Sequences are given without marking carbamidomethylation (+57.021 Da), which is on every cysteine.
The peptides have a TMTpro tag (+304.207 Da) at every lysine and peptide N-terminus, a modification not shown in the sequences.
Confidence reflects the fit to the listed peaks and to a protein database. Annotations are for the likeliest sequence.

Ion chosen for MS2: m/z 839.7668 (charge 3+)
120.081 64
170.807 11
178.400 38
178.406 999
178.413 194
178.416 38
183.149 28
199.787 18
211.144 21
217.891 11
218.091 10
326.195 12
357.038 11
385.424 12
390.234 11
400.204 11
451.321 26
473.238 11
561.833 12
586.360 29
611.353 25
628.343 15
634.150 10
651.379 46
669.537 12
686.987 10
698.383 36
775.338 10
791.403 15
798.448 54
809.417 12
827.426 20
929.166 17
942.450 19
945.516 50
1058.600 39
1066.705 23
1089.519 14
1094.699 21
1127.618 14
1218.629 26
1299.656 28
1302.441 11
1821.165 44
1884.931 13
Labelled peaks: imm. F (120.081), b4 (798.448), b5 (945.516), b3 (651.379), b6 (1058.600), y3 (698.383), y8 (1299.656), y1 (451.321), b7 (1218.629), y2 (611.353), y4 (827.426), y5 (942.450), y6 (1089.519), y4-H2O (809.417), int PLFD (473.238)
Candidate: FAQFFLCPLFDESCK, very strong
Calculated mass: 2516.2729 Da; Explained intensity: 22%; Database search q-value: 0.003; Source protein: Insulin-degrading enzyme (IDE, P14735); Position in protein: 165-179; Measured neutral mass: 2516.279 Da; Order not shown by the fragments: F1-Q3, P8-L9

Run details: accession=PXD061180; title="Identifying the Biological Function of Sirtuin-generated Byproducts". This one is from Homo sapiens. Sample conditions: strain: HCT116; material: cell lysate; extract: soluble fraction after 48-58 °C heat gradient; multiplexed treatments: water control, O-acetyl-ADP-ribose, ADP-ribose, nicotinamide, NAD, AMP (1 mM each). Digested with trypsin. Run on Orbitrap Fusion Lumos, fragmented with HCD.